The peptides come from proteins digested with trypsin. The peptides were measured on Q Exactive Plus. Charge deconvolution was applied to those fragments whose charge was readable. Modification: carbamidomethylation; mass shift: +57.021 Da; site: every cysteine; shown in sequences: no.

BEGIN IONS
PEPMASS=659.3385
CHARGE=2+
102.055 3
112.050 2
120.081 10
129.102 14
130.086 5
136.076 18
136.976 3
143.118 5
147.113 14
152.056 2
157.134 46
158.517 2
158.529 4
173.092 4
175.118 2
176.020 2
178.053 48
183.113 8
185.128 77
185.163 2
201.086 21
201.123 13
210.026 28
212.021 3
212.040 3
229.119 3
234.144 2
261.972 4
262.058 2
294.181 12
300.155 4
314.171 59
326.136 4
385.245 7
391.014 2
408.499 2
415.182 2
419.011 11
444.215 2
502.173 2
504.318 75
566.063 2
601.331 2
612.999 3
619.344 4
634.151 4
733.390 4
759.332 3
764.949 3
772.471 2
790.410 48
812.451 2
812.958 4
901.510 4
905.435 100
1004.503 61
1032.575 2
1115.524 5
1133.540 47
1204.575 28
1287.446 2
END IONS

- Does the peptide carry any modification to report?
  No modifications to list.

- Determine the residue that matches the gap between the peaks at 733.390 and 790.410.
  Observed difference: 57.020. Matching residue: glycine (G). Residue mass: 57.021.

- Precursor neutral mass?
  1316.662 Da, i.e. (m/z − 1.00728) × 2.

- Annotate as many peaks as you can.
  y1 +K: 147.113
y2 +F: 294.181
y4 +PL: 504.318
y5 +D: 619.344
y6 +N: 733.390
y7 +G: 790.410
y8 +D: 905.435
y9 +V: 1004.503
y10 +E: 1133.540
y11 +A: 1204.575
b2 +IA: 185.128
b3 +E: 314.171
y1-H2O: 129.102
y1-NH3: 130.086
y5-H2O: 601.331
y8-H2O++: 444.215
a2: 157.134
internal AE-CO: 173.092
internal AE: 201.086
internal EV-CO: 201.123
internal EV: 229.119
internal AEV: 300.155
internal AEVD: 415.182
E immonium: 102.055
F immonium: 120.081

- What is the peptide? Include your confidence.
  1. IAEVDGNDPLFK [confident, 99%]

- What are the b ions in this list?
  b2 and b3.

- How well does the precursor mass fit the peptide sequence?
  Calc. m/z 659.3379, error +0.9 ppm.